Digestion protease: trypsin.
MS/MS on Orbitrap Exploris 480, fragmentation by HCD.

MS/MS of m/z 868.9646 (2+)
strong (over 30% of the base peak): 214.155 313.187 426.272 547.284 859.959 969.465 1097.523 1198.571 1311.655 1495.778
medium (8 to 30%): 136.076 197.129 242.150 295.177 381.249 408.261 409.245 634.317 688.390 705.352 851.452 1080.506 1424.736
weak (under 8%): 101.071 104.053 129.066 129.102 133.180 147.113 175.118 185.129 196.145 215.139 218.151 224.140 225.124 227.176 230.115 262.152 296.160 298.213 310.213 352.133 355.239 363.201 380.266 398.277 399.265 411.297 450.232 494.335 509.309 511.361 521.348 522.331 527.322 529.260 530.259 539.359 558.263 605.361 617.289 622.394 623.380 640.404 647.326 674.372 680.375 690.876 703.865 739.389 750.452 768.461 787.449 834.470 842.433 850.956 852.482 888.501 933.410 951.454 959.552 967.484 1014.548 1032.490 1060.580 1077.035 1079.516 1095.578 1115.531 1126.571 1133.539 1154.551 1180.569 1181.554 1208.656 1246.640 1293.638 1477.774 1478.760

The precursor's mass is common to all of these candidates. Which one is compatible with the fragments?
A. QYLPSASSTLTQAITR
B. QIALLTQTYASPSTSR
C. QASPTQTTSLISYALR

Candidate B, QIALLTQTYASPSTSR.

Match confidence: almost certain, 99%
Peaks accounted for:
y11: 1198.571
y9: 969.465
y12: 1311.655
y10: 1097.523
p-H2O^2: 859.959
b3: 313.187
y14: 1495.778
a2: 214.155
b4: 426.272
y5: 547.284
y6: 634.317
y7: 705.352
b2: 242.150
y13: 1424.736
b4-NH3: 409.245
b3-H2O: 295.177
b4-H2O: 408.261
immonium Y: 136.076
int. LT-H2O: 197.129
y10-NH3: 1080.506
b5: 539.359
b3-NH3: 296.160
y11-H2O: 1180.569
b5-NH3: 522.331
b6-NH3: 623.380
int. IAL: 298.213
b2-H2O: 224.140
b6-H2O: 622.394
y11-NH3: 1181.554
a5: 511.361
int. IA: 185.129
a4: 398.277
y12-H2O: 1293.638
b5-H2O: 521.348
b8-NH3: 852.482
a1: 101.071
y10-H2O: 1079.516
y5-NH3: 530.259
y1: 175.118
b6: 640.404
int. TQ: 230.115
y12-H2O^2: 647.326
y14-H2O^2: 739.389
b7-H2O: 750.452
int. IALL: 411.297
y13-H2O^2: 703.865
y9-H2O: 951.454
y2: 262.152
y14-NH3: 1478.760
y14-H2O: 1477.774
int. LT: 215.139
int. LL: 227.176
y3: 363.201
b7: 768.461
b2-NH3: 225.124
y4: 450.232
y6-NH3: 617.289
Another precursor seems to contribute: TDGDKSSLEVTLNGETATVPLTTEK/3 at m/z 869.44, with y1 147.113, y6 688.390, y8 888.501, b10 1032.490, b11 1133.539